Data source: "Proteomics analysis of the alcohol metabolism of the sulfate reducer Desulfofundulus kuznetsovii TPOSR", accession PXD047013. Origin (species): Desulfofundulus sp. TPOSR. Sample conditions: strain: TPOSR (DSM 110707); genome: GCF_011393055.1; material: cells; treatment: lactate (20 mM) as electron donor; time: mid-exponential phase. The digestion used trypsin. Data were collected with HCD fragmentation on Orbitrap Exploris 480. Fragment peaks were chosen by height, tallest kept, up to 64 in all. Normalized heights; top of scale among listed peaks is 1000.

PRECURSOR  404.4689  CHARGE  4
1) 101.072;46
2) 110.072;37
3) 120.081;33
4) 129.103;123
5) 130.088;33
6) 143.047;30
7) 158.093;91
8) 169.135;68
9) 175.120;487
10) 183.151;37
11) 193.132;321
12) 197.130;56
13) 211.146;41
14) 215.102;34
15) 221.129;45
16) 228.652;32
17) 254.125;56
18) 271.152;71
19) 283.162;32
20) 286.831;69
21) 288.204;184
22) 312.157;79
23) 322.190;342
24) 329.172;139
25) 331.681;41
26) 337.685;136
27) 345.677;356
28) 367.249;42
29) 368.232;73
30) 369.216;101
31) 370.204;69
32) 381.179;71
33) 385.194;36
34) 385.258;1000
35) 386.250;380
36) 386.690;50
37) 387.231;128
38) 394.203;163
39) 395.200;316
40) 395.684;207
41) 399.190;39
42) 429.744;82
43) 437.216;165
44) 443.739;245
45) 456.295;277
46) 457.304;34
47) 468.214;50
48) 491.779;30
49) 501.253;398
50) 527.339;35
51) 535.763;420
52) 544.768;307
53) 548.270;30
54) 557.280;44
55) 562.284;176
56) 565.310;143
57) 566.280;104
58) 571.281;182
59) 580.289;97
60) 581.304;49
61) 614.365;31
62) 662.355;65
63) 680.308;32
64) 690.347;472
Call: NRPGHQPVDSAAPLR, probability 0.99
Modified residues: none | Calculated mass: 1613.8386 Da | Error: +4.9 ppm | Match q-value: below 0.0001 | Protein: Oxaloacetate decarboxylase, alpha subunit (SAMN02745219_01775, A0A1M6GL86) | Position in protein: 441-455 | Neutral mass: 1613.846 Da
Peak labels: 175.120 y1, 288.204 y2, 385.258 y3, 193.132 y3(2+), 456.295 y4, 228.652 y4(2+), 614.365 y6, 271.152 b2, 562.284 b5, 690.347 b6, 345.677 b6(2+), 394.203 b7(2+), 443.739 b8(2+), 501.253 b9(2+), 544.768 b10(2+), 580.289 b11(2+), 158.093 y1-NH3, 367.249 y3-H2O, 368.232 y3-NH3, 254.125 b2-NH3, 385.194 b7-H2O(2+), 535.763 b10-H2O(2+), 571.281 b11-H2O(2+), 662.355 a6, 169.135 int. PV-CO, 183.151 int. PL-CO, 197.130 int. PV, 211.146 int. PL, 215.102 int. VD, 312.157 int. PVD, 399.190 int. PVDS, 101.072 imm Q, 110.072 imm H